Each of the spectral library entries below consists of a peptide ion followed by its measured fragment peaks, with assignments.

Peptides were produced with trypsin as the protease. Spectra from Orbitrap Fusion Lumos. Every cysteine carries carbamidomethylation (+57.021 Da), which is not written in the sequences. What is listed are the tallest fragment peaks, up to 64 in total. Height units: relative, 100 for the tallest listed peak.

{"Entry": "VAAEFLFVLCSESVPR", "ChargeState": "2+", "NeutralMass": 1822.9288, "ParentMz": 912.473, "MZ": [120.081, 136.076, 143.081, 143.118, 171.113, 175.118, 201.087, 228.133, 242.149, 249.122, 255.145, 259.092, 261.159, 272.124, 272.171, 277.117, 326.170, 343.197, 348.155, 354.166, 360.229, 371.192, 371.241, 372.175, 390.201, 419.190, 424.207, 453.234, 458.271, 461.239, 471.249, 473.239, 478.269, 490.270, 504.283, 518.261, 532.279, 587.317, 631.348, 638.302, 665.327, 674.349, 679.348, 709.332, 761.432, 778.412, 834.374, 860.502, 926.438, 947.460, 1008.454, 1039.523, 1046.529, 1138.588, 1139.568, 1140.521, 1193.595, 1267.620, 1269.600, 1306.678, 1355.580, 1453.745, 1582.776, 1653.816], "height": [14, 5, 4, 4, 13, 7, 8, 6, 10, 5, 5, 12, 6, 11, 31, 16, 5, 6, 17, 7, 4, 7, 6, 17, 7, 11, 5, 4, 13, 7, 6, 6, 4, 6, 4, 11, 11, 4, 6, 5, 4, 15, 4, 7, 8, 10, 44, 4, 16, 76, 20, 29, 60, 7, 8, 6, 100, 17, 5, 42, 6, 23, 7, 4], "ion": ["Imm-F", "", "internal-AA", "a2", "b2", "y1", "internal-AE", "", "b3", "internal-EF-CO", "y2-NH3", "", "internal-FL", "internal-AAE", "y2", "internal-EF", "", "a4", "internal-AEF", "", "internal-LFV", "b4", "y3", "", "internal-EFL", "internal-AAEF", "", "", "y4", "internal-AEFL", "", "", "", "", "", "b5", "", "y5", "b6", "", "", "y6", "", "", "", "b7", "y7", "", "", "y8", "", "", "y9", "", "", "", "y10", "", "", "y11", "", "y12", "y13", "y14"]}
Confidence in the match: 99%